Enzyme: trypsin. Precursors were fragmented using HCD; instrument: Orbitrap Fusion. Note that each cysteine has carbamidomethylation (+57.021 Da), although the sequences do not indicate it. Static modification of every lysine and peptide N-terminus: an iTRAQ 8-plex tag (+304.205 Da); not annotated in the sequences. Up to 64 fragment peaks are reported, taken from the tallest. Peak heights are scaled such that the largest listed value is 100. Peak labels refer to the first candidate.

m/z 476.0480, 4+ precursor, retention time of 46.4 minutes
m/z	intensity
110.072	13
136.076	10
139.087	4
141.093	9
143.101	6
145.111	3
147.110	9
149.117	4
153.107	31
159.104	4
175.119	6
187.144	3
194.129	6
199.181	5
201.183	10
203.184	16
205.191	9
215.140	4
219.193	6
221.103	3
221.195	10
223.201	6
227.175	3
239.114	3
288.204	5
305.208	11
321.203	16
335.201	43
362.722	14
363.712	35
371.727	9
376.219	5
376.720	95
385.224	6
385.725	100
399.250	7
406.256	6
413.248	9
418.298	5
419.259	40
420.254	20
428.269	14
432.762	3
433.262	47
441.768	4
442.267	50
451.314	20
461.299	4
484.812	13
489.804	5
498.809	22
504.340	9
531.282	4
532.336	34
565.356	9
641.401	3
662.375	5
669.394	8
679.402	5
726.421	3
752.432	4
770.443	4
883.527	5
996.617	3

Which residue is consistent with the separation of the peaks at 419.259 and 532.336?
The spacing comes out at 113.077. That corresponds to leucine or isoleucine (L/I), residue mass 113.084.

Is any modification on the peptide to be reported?
No modification to report.

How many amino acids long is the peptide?
The peptide is 11 residues long.

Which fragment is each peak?
mz,ion
451.314,y1
565.356,y2
679.402,y3
419.259,b1
532.336,b2
669.394,b3
335.201,b3^2
770.443,b4
385.725,b4^2
883.527,b5
442.267,b5^2
996.617,b6
498.809,b6^2
662.375,y3-NH3
752.432,b4-H2O
376.720,b4-H2O^2
433.262,b5-H2O^2
489.804,b6-H2O^2
504.340,a2
641.401,a3
187.144,int(TL-CO)
199.181,int(LI-CO)
215.140,int(TL)
221.103,int(HT-H2O)
227.175,int(LI)
239.114,int(HT)
110.072,Imm-H

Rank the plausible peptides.
NLHTLILINNK
Match probability: 99%